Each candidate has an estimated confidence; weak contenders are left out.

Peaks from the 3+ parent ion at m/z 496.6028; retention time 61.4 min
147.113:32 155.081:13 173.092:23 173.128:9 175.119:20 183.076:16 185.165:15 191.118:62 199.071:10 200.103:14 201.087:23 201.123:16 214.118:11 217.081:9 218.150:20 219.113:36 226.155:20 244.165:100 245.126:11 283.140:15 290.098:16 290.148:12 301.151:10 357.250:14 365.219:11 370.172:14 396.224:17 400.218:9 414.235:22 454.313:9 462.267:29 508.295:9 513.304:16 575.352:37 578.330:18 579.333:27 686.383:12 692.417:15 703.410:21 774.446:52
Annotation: y1 = 147.11; y2-H2O = 226.16; y2 = 244.17; b3-H2O = 283.14; internal SSD = 290.10; b3 = 301.15; y3 = 357.25; b4-H2O = 396.22; b4 = 414.24; b5 = 513.30
Matches: {"DGKLVSESSDILPK": "90%"}
Precursor mass error: -0.9 ppm
Intensity explained: 31%
Backbone bonds with an ion: 6 of 13
From protein: Keratin, type II cytoskeletal 8 (KRT8, F6WKL7)
Protein positions: 479-492
Neutral mass: 1486.787 Da
Order not shown by the fragments: D1-K3, S6-I11

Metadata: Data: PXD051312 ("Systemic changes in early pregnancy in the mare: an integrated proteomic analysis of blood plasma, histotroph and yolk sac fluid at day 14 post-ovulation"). Taxon: Equus caballus. Proteolysis: trypsin. Ions fragmented via HCD.